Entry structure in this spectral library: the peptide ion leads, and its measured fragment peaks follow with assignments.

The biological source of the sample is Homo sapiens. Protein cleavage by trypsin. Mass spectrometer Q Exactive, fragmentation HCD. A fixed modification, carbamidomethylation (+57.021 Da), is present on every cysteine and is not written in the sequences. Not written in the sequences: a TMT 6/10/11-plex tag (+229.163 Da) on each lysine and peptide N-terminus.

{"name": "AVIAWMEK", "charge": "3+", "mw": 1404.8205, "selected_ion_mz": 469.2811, "mz_array": [101.071, 102.055, 104.053, 110.071, 120.081, 132.081, 136.075, 144.081, 149.071, 159.091, 160.076, 169.076, 170.060, 173.149, 175.156, 176.160, 186.153, 187.086, 188.074, 188.159, 218.100, 225.102, 230.129, 230.170, 233.095, 244.157, 248.180, 258.123, 264.154, 273.105, 273.212, 290.132, 300.204, 301.207, 315.259, 331.254, 343.254, 359.248, 372.280, 375.272, 376.275, 399.269, 400.275, 472.296, 485.364, 487.307, 504.332, 505.317, 512.374, 513.359, 515.337, 529.318, 543.333, 556.401, 583.393, 584.396, 605.382, 636.358, 641.417, 662.406, 690.401, 742.480, 770.475, 822.437], "intensity_array": [1, 2, 27, 2, 11, 11, 1, 1, 3, 100, 2, 3, 8, 2, 2, 2, 1, 16, 2, 2, 1, 2, 2, 33, 2, 3, 2, 2, 1, 1, 7, 1, 1, 28, 2, 1, 3, 1, 12, 2, 45, 2, 54, 7, 6, 11, 3, 44, 2, 49, 2, 2, 12, 4, 2, 50, 3, 19, 3, 3, 7, 3, 3, 1], "ann": ["", "immonium E", "immonium M", "", "", "", "", "", "", "immonium W", "", "", "", "", "", "", "", "", "", "", "", "", "int AW-CO", "tag ion", "", "y(2)-H2O²⁺", "", "int AW", "", "", "a(1)", "", "", "b(1)", "", "", "", "y(1)-NH3", "a(2)", "", "y(1)", "", "b(2)", "", "a(3)", "y(2)-H2O", "", "y(2)", "", "b(3)", "", "", "", "a(4)", "", "b(4)", "", "y(3)", "", "", "", "a(5)", "b(5)", "y(4)"]}
Confidence: 0.99